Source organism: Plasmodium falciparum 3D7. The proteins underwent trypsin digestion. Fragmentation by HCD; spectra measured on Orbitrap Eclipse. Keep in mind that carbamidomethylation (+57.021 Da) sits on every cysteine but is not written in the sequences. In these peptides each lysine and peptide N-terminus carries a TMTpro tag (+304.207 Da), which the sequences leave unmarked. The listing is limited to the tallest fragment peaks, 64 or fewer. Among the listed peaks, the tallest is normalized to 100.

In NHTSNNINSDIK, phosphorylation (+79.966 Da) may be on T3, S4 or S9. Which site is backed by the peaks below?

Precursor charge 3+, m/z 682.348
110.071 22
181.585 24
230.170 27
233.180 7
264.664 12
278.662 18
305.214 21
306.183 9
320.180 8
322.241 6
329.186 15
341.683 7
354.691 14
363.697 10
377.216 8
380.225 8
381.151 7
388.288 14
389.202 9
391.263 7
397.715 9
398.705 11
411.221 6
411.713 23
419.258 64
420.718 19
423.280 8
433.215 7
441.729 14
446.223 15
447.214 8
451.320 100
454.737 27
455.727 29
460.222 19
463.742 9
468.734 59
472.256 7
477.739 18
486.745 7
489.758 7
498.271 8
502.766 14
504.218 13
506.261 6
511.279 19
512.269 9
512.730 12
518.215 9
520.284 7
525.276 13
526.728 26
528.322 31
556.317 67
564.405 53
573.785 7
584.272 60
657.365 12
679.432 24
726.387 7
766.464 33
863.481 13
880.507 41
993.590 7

The position is S4, as in NHTS[+79.9663]NNINSDIK. Looking at b3²⁺ at 329.186 and b3 at 657.365, the match is with S4, not with T3. b6²⁺ at 526.728, y4 at 766.464 and y5 at 880.507: consistent with S4, not with S9.

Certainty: 98%
Annotation: 451.320 = y1 | 564.405 = y2 | 679.432 = y3 | 766.464 = y4 | 880.507 = y5 | 993.590 = y6 | 419.258 = b1 | 556.317 = b2 | 278.662 = b2²⁺ | 657.365 = b3 | 329.186 = b3²⁺ | 526.728 = b6²⁺ | 863.481 = y5-NH3 | 320.180 = b3-H2O²⁺ | 726.387 = b4-H3PO4 | 363.697 = b4-H3PO4²⁺ | 420.718 = b5-H3PO4²⁺ | 477.739 = b6-H3PO4²⁺ | 518.215 = b6-NH3²⁺ | 391.263 = a1 | 528.322 = a2 | 110.071 = imm(H) | 305.214 = cleaved tag